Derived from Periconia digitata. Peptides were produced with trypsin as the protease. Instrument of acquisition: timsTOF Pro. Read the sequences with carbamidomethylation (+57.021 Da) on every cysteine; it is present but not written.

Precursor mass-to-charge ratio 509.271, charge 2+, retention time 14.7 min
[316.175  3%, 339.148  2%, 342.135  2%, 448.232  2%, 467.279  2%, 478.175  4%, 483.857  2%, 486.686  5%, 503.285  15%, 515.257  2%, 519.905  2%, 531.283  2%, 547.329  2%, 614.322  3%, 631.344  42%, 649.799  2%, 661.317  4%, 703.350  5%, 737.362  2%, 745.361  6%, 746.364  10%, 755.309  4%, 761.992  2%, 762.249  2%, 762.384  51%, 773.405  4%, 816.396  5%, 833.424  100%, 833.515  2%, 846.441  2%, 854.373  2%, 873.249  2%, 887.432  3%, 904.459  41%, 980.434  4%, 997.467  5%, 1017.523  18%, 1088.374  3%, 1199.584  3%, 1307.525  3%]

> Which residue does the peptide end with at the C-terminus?
Arginine (R)

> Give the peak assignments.
ion	m/z
y4	503.285
y5 +Q	631.344
y5^2	316.175
y6 +M	762.384
y7 +A	833.424
y8 +A	904.459
b5	515.257
y5-17	614.322
y6-17	745.361
y7-17	816.396
y8-17	887.432

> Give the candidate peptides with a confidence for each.
IAAMQNTLR
Confidence: very strong

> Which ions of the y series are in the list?
y4, y5, y6, y7 and y8.

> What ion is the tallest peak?
The signal at m/z 833.424 corresponds to y7, namely the last 7 residues (AMQNTLR), charge 1+.